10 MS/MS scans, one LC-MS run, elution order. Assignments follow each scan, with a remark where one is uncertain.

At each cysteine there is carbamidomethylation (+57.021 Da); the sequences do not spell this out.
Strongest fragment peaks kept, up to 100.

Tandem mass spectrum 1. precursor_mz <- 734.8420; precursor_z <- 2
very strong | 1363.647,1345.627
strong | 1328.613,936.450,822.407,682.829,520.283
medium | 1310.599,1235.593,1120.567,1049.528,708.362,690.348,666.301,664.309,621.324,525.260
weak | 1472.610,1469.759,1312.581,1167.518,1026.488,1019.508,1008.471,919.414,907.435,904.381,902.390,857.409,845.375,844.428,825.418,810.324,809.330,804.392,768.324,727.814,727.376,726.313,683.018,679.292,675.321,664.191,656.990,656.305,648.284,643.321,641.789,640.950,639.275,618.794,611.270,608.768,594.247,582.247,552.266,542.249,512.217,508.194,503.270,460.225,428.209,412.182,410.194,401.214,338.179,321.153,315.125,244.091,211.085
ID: no peptide assigned
Precursor neutral mass: 1467.669 Da

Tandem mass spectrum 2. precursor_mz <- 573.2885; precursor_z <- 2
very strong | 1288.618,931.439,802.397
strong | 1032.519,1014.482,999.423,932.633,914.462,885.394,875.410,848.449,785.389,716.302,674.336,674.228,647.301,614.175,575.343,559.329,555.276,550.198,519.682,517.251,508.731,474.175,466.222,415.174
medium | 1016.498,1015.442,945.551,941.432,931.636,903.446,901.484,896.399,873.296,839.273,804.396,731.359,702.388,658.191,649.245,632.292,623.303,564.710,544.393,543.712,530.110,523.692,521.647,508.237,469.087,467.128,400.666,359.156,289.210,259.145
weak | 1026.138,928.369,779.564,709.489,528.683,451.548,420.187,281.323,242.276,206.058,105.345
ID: LTEQDEAAIR
How sure: 50%
Could also be: none of these, probability 50%
Precursor neutral mass: 1144.562 Da
Explained peaks: 674.336 [y6], 802.397 [y7], 931.439 [y8], 466.222 [y8(2+)], 716.302 [b6], 1014.482 [y9-18], 508.237 [y9-17(2+)], 474.175 [int TEQD]

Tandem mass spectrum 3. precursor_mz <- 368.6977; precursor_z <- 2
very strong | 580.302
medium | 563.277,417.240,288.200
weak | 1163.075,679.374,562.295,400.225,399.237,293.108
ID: no confident match
Precursor neutral mass: 735.381 Da

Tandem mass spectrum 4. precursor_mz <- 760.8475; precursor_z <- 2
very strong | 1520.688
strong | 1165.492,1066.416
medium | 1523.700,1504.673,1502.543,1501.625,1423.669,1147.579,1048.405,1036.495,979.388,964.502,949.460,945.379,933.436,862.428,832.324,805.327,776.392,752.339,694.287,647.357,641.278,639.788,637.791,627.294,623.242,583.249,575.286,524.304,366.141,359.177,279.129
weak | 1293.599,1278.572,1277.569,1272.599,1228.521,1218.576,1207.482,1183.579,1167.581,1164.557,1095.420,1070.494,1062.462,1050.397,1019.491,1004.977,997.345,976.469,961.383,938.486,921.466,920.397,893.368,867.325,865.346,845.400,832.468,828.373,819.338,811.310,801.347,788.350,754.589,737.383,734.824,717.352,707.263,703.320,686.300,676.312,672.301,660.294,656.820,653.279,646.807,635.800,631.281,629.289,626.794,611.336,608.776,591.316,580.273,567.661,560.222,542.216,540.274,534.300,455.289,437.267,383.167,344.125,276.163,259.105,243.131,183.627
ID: ELLVSSSGGDGNEEK
How sure: 80%
Could also be: none of these, probability 20%
Precursor neutral mass: 1519.680 Da
Explained peaks: 805.327 [y8], 979.388 [y10], 1066.416 [y11], 1165.492 [y12], 583.249 [y12(2+)], 1278.572 [y13], 639.788 [y13(2+)], 243.131 [b2], 455.289 [b4], 366.141 [y7-17(2+)], 961.383 [y10-18], 1048.405 [y11-18], 631.281 [y13-17(2+)], 437.267 [b4-18], 524.304 [b5-18], 611.336 [b6-18], 1228.521 [b13-17], 752.339 [precursor-17(2+)], 1520.688 [precursor]

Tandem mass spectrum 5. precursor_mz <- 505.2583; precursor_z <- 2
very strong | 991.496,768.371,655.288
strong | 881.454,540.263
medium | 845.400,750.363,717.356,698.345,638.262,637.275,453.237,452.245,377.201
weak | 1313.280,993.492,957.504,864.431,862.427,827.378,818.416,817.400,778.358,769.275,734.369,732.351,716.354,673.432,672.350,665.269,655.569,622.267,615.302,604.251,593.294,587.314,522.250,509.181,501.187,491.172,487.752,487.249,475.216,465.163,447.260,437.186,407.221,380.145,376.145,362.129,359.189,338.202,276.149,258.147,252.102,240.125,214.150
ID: QLIDYTEK
How sure: 99%
Monoisotopic mass: 1008.5128 Da
Cleavages seen: 6 of 7
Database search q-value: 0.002
Precursor neutral mass: 1008.502 Da
Order not fixed by the main ion series: E7-K8
Explained peaks: 377.201 [y3], 540.263 [y4], 655.288 [y5], 768.371 [y6], 881.454 [y7], 734.369 [b6], 359.189 [y3-18], 522.250 [y4-18], 637.275 [y5-18], 638.262 [y5-17], 750.363 [y6-18], 864.431 [y7-17], 338.202 [b3-17], 452.245 [b4-18], 716.354 [b6-18], 845.400 [b7-18], 362.129 [int DYT-18], 380.145 [int DYT], 509.181 [int DYTE]

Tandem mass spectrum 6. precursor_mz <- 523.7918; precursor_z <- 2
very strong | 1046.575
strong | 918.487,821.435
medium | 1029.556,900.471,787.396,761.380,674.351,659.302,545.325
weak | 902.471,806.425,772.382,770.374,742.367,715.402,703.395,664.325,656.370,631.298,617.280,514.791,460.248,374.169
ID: KPFEDGLLK
How sure: 95%
Monoisotopic mass: 1045.5808 Da
Cleavages seen: 5 of 8
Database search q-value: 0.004
Precursor neutral mass: 1045.569 Da
Order not fixed by the main ion series: F3-E4, D5-L7
Explained peaks: 545.325 [y5], 821.435 [y7], 918.487 [y8], 787.396 [b7], 900.471 [b8], 770.374 [b7-17], 514.791 [precursor-18(2+)], 1046.575 [precursor], 374.169 [int PFE], 659.302 [int PFEDGL]

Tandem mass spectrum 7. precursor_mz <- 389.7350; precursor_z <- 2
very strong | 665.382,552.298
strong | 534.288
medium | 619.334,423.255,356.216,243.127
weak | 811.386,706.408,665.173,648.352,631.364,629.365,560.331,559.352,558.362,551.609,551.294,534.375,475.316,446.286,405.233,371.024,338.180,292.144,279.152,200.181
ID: no peptide assigned
Precursor neutral mass: 777.455 Da

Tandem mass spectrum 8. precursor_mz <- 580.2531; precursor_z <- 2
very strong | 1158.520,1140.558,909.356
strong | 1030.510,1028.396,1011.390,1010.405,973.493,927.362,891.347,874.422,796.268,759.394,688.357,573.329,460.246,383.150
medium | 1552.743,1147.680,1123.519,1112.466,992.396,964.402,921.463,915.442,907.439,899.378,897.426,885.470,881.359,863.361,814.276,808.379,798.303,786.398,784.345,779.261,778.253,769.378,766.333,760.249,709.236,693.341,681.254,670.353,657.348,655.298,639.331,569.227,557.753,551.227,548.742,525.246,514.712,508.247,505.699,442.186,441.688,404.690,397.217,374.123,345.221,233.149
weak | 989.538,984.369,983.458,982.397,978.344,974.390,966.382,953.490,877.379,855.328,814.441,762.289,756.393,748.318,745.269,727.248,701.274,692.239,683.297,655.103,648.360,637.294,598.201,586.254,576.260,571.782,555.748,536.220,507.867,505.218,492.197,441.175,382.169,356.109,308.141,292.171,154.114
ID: unknown
Precursor neutral mass: 1158.492 Da

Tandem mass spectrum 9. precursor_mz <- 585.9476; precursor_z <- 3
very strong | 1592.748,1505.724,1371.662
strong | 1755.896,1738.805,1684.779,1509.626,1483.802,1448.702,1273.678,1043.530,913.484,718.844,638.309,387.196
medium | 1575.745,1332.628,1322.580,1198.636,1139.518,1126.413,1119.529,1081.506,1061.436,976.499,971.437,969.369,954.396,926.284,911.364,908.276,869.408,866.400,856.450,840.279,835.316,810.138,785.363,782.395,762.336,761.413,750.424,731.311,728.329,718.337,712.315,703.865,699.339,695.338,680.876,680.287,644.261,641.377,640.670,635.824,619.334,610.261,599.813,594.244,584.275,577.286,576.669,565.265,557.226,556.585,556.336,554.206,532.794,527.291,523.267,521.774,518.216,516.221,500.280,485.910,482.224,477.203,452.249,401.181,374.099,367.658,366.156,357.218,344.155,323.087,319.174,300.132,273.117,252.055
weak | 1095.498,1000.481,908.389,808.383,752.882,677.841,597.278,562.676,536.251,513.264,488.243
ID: not identified
Precursor neutral mass: 1754.821 Da

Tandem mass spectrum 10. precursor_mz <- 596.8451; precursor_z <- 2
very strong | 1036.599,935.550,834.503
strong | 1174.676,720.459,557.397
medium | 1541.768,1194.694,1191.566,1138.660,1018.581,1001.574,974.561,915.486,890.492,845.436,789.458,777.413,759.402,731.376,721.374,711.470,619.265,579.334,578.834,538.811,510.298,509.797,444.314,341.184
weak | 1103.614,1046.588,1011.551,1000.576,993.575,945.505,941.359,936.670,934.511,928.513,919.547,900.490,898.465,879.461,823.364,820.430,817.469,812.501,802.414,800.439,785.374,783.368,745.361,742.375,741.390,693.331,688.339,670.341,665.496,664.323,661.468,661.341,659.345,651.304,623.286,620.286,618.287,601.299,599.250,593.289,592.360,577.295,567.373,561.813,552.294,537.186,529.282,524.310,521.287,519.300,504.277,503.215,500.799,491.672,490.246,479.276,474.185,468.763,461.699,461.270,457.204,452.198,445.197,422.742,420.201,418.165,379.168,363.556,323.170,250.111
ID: GVTTNYLLALK
How sure: 99%
Monoisotopic mass: 1191.6863 Da
Cleavages seen: 7 of 10
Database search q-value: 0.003
Precursor neutral mass: 1191.676 Da
Order not fixed by the main ion series: G1-V2, L8-L10
Explained peaks: 444.314 [y4], 557.397 [y5], 720.459 [y6], 834.503 [y7], 935.550 [y8], 1036.599 [y9], 1046.588 [b10], 817.469 [y7-17], 1018.581 [y9-18], 509.797 [y9-18(2+)], 510.298 [y9-17(2+)], 341.184 [b4-18], 618.287 [b6-18], 619.265 [b6-17], 731.376 [b7-18], 845.436 [b8-17], 915.486 [b9-18], 461.270 [int YLLA], 504.277 [int NYLL]

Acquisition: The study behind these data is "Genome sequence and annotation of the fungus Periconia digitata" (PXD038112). Source organism: Periconia digitata. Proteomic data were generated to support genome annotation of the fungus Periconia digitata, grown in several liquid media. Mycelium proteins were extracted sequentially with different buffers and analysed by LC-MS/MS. Recorded for this sample: strain: Y3 (CNCM I-4278); material: mycelium. Protease: trypsin. The measurements were made on timsTOF Pro.